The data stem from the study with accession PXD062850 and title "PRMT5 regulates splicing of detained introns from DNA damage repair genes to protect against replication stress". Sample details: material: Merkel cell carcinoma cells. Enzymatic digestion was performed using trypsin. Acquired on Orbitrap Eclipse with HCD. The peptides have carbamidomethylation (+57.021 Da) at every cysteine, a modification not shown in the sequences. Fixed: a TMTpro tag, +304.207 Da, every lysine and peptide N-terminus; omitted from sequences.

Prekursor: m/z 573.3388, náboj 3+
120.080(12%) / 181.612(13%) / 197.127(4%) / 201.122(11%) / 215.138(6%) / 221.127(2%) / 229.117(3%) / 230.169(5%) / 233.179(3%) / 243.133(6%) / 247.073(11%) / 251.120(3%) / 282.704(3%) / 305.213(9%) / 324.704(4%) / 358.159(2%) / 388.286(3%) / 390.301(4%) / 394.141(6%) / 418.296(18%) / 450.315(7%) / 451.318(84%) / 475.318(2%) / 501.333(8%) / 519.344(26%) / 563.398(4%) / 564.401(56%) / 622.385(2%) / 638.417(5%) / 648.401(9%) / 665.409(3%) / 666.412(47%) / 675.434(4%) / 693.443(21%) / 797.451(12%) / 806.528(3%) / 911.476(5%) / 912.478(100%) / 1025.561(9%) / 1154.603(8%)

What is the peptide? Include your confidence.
{"LTFMDLELK": "99%"}

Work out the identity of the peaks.
y(1)+	451.32
y(2)+	564.40
y(2)++	282.70
y(3)+	693.44
y(4)+	806.53
b(1)+	418.30
b(2)+	519.34
b(3)+	666.41
b(4)+	797.45
b(5)+	912.48
b(6)+	1025.56
b(7)+	1154.60
y(3)-H2O+	675.43
b(2)-H2O+	501.33
b(3)-H2O+	648.40
a(1)+	390.30
a(3)+	638.42
internal-DL-CO	201.12
internal-LE-CO	215.14
internal-DL	229.12
internal-LE	243.13
internal-MD	247.07
internal-DLE	358.16
internal-FMD	394.14
imm F	120.08
cleaved tag	305.21

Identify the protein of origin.
Structural maintenance of chromosomes flexible hinge domain-containing protein 1 (SMCHD1, A6NHR9), residues 526 to 534.

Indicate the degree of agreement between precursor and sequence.
With a calculated m/z of 573.3400, the error comes to -2.1 ppm.

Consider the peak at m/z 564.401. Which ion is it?
At m/z 564.401: y(2)+, corresponding to the last 2 residues (LK), charge 1+.